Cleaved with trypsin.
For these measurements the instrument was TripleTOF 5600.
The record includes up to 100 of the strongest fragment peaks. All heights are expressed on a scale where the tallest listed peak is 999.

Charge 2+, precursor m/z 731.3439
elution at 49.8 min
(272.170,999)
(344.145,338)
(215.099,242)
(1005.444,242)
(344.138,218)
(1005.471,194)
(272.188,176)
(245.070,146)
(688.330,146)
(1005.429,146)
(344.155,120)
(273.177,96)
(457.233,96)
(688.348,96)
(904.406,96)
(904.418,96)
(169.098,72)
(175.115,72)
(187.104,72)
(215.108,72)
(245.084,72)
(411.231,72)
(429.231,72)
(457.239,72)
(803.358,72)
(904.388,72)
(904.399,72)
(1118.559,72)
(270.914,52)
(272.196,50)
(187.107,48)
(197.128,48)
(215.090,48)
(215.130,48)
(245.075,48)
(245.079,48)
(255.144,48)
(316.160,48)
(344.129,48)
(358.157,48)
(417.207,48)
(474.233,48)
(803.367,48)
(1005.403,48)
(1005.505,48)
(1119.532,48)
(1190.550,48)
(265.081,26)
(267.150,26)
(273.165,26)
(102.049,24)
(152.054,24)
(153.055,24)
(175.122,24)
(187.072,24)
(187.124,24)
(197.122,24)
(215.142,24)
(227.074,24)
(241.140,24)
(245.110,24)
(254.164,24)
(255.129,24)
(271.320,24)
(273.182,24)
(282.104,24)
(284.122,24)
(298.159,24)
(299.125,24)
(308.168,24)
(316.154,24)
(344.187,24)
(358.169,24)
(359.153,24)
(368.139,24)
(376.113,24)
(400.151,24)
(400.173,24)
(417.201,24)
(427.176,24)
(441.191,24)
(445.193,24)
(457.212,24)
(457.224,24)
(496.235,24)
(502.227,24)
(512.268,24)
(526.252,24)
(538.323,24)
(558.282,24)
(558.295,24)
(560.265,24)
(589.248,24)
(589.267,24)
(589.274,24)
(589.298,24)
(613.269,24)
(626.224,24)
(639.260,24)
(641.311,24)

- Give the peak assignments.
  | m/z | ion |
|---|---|
| 175.12 | y1 |
| 272.17 | y2 |
| 474.23 | y4 |
| 589.27 | y5 |
| 688.33 | y6 |
| 803.36 | y7 |
| 904.40 | y8 |
| 1005.44 | y9 |
| 1118.56 | y10 |
| 215.10 | b2 |
| 344.15 | b3 |
| 457.23 | b4 |
| 558.28 | b5 |
| 254.16 | y2-H2O |
| 255.14 | y2-NH3 |
| 457.21 | y4-NH3 |
| 641.31 | b6-H2O |
| 187.11 | a2 |
| 316.15 | a3 |
| 417.20 | int. TTDV |

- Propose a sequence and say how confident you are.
  VDEITTDVDSDPR (confident, 99%)

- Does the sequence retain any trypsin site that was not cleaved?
  Zero.

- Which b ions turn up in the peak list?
  b2, b3, b4 and b5.